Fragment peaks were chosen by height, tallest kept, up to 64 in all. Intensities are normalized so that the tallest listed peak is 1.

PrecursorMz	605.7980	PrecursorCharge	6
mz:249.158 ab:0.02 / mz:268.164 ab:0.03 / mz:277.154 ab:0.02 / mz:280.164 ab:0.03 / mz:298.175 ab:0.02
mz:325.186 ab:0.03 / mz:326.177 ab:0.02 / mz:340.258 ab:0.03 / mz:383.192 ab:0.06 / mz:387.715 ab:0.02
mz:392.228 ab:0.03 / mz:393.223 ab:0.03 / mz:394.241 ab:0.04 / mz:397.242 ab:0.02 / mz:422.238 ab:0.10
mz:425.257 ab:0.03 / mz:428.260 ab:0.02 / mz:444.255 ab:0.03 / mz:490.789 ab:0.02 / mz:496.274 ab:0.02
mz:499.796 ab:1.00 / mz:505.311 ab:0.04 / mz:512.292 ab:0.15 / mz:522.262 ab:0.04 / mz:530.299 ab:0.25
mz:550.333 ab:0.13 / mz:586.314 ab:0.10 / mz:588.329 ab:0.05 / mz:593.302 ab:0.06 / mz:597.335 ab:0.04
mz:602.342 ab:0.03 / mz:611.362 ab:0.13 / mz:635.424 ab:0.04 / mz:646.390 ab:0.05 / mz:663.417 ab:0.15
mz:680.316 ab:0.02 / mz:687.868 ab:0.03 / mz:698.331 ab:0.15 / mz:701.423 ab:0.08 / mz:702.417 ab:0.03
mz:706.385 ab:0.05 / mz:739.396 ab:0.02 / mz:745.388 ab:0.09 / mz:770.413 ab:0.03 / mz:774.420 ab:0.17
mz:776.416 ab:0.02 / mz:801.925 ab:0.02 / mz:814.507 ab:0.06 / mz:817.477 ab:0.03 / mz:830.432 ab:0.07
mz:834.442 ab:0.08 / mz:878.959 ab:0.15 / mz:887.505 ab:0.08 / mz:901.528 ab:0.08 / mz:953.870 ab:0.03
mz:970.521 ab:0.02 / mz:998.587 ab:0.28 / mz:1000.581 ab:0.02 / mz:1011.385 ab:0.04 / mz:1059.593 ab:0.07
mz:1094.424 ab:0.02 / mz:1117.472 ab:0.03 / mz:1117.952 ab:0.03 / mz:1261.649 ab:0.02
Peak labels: 425.257 [y3 +LHR], 512.292 [y4 +S], 611.362 [y5 +V], 774.420 [y6 +Y], 387.715 [y6 2+], 887.505 [y7 +L], 444.255 [y7 2+], 340.258 [b3 +ILI]
Possible peptides:
* ILIVDWDVHHGNGTQHMFEDDPSVLYVSLHR	tentative
Probable co-eluting peptide: KLPPGGIPGIDLSDPKQLAEFAR (4+, m/z 605.59): 393.223 [y3], 522.262 [y4], 550.333 [b6], 593.302 [y5], 663.417 [b7], 706.385 [y6], 834.442 [y7], 1059.593 [y9], 1261.649 [y11]

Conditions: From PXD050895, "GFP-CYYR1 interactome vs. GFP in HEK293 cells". The sample was prepared from Homo sapiens. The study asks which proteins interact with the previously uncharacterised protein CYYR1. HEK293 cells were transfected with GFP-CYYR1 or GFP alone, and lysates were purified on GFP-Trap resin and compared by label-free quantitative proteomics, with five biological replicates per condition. Sample details: strain: HEK293; material: cell lysate; extract: GFP-Trap affinity pull-down. Protein cleavage by trypsin. The instrument was Q Exactive HF-X, and the fragmentation method was HCD.